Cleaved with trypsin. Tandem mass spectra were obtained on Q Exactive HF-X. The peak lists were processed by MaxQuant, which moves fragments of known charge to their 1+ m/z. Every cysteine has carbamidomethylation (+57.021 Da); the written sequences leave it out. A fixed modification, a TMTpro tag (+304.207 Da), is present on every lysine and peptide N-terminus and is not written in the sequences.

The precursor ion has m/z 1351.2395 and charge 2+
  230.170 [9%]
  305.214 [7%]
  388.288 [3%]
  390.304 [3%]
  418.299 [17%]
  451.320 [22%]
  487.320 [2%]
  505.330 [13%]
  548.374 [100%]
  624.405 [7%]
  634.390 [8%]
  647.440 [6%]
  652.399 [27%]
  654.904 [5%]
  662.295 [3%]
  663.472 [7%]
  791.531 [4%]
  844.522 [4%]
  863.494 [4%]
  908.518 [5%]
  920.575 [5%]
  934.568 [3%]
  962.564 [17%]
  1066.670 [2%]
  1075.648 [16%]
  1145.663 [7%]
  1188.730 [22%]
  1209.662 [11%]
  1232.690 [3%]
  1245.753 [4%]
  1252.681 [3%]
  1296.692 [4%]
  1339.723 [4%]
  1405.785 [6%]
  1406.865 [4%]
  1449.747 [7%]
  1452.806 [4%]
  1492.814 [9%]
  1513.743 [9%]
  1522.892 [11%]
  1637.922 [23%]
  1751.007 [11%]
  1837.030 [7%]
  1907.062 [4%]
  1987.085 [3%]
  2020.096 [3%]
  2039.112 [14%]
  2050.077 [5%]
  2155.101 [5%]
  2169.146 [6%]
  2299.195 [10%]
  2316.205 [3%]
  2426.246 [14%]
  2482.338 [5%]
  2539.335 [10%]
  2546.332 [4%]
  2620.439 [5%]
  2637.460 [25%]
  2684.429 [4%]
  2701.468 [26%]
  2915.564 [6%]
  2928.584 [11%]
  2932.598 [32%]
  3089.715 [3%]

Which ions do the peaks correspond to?
548.374 y_2; 652.399 b_3; 2701.468 precursor; 451.320 y_1; 1188.730 b_9; 962.564 b_7; 418.299 b_1; 1075.648 b_8; 505.330 b_2; 1209.662 y_8; 1492.814 b_12; 1513.743 y_11; 634.390 b_3-H2O; 1145.663 y_8-CH4SO; 624.405 a_3; 1449.747 y_11-CH4SO; 305.214 tag ion; 647.440 y_3; 1405.785 b_11; 2050.077 y_17; 908.518 y_5; 1245.753 b_10; 863.494 b_6; 1296.692 y_9; 844.522 y_5-CH4SO; 662.295 int PGFM[+15.9949]NV; 934.568 a_7; 390.304 a_1; 1232.690 y_9-CH4SO; 487.320 b_2-H2O

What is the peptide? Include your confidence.
LSFPGGVLIGCSPGFM[+15.9949]NVPK
Match confidence: high, 99%